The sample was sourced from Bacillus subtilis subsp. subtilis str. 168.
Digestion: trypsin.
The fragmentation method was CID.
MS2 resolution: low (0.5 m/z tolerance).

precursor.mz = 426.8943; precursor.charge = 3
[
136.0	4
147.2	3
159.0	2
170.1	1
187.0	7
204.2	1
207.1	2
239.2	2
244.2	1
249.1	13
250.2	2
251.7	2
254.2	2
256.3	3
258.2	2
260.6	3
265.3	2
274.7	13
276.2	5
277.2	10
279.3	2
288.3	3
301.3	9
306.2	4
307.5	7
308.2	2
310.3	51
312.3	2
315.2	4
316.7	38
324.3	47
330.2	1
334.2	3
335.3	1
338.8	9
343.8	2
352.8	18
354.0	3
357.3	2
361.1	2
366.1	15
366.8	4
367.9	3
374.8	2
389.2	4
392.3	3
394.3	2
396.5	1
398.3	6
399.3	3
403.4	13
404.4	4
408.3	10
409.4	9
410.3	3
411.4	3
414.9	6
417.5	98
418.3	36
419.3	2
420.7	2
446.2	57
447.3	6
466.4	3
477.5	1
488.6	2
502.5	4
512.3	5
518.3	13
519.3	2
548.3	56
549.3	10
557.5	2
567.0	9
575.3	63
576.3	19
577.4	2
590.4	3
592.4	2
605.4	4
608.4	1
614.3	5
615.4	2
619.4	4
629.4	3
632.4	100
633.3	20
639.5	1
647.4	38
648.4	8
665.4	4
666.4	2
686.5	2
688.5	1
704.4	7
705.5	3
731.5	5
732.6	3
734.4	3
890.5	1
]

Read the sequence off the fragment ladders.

Precursor record: m/z 426.8943 | charge 3+ | neutral mass 1277.661 Da.

y ladder (C-terminus first), start = water + proton (19.018):
y1 147.2: +128.2 = K/Q
y2 276.2: +129.0 = E
y3 389.2: +113.0 = L/I
y4 446.2: +57.0 = G
y5 575.3: +129.1 = E
y6 632.4: +57.1 = G
y7 731.5: +99.1 = V
Mass difference, last y ion to MH+: 547.2 = residues left unassigned

Stepping through the b ions from the N-terminus, beginning from a proton (1.007):
b2 256.3: +255.3 = perhaps R + V (order unknown)
b4 548.3: +292.0 = perhaps E + Y (order unknown)
b5 647.4: +99.1 = V
b6 704.4: +57.0 = G

Putting the steps together: [255.3 Da][292.0 Da]VGEGLE(K/Q). This is not a full sequence. Mass does not tell L from I, so L stands for either.

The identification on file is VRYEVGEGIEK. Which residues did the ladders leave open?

255.3: VR, 255.170 by calculation
292.0: YE, 292.106 by calculation
Peptide mass: 1277.662 Da (calculated).

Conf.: high, 99%
Interpreted peaks: 136.0: imm(Y), 147.2: y1, 256.3: b2, 274.7: b4++, 276.2: y2, 288.3: y5++, 316.7: y6++, 324.3: b5++, 352.8: b6++, 366.1: y7++, 389.2: y3, 408.3: b7-H2O++, 417.5: b7++, 446.2: y4, 447.3: y4 isotope, 512.3: y9++, 548.3: b4, 549.3: b4 isotope, 567.0: b10++, 575.3: y5, 576.3: y5 isotope, 590.4: y10++, 629.4: b5-H2O, 632.4: y6, 633.3: y6 isotope, 647.4: b5, 648.4: b5 isotope, 704.4: b6, 705.5: b6 isotope, 731.5: y7, 732.6: y7 isotope